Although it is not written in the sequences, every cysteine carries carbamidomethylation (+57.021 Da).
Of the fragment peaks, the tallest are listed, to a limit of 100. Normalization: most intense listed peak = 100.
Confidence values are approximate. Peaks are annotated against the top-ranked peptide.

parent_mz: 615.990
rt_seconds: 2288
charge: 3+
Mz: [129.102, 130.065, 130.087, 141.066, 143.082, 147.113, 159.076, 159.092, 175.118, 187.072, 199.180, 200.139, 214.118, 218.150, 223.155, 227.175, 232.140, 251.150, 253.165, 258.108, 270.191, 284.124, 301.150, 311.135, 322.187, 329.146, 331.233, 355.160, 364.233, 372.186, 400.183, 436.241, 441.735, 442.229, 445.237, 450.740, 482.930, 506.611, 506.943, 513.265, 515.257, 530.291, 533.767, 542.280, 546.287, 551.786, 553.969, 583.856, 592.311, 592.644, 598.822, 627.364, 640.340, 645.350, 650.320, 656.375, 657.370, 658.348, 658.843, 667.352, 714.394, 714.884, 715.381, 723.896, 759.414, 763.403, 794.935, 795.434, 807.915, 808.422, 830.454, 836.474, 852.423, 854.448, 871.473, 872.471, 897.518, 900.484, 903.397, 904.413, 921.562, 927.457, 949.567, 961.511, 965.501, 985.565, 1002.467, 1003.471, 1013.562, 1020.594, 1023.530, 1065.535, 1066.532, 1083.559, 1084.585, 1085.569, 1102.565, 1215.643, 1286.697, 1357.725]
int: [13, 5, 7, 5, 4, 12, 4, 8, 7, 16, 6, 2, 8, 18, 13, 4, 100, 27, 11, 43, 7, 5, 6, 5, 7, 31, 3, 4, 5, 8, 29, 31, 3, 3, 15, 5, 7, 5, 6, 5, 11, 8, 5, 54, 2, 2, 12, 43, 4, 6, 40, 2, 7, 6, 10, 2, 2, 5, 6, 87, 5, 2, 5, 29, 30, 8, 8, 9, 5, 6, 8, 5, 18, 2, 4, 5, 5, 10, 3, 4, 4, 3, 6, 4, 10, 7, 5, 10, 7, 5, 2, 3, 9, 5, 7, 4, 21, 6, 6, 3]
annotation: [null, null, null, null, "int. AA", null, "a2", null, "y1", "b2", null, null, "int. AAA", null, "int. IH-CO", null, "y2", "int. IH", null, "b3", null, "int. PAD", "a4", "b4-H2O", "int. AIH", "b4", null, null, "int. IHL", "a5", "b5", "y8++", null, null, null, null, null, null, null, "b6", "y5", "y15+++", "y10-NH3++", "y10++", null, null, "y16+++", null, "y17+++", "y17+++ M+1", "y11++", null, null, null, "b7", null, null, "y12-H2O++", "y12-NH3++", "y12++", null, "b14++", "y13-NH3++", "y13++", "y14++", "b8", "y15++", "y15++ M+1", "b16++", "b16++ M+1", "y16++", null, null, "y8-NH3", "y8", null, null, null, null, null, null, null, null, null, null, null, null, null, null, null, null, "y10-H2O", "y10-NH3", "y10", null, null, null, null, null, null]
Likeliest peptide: ADAAAIHLPDSLRPADGR (almost certain)
Chemical formula: C78H128N26O26
Theoretical neutral mass: 1844.9493 Da
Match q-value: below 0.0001
From protein: Phosphoserine aminotransferase (serC, Q0RUF0)
Organism: Frankia alni
Precursor neutral mass: 1844.948 Da
Order not fixed by the main ion series: P9-D10, S11-R13, A15-D16
Likely also present: LRPLM[Oxidation]SWIAK (2+, m/z 615.85): 147.113 y1, 218.150 y2, 270.191 b2, 331.233 y3, 627.364 b5, 714.394 b6, 961.511 y8, 1013.562 b8

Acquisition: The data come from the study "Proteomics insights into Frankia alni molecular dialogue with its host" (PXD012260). Sample organism: Frankia alni ACN14a. Proteomic profiling of the nitrogen-fixing actinobacterium Frankia alni ACN14a to define proteins involved in its molecular dialogue with its actinorhizal plant host. Peptides were generated by digestion with trypsin. Spectra from Q Exactive.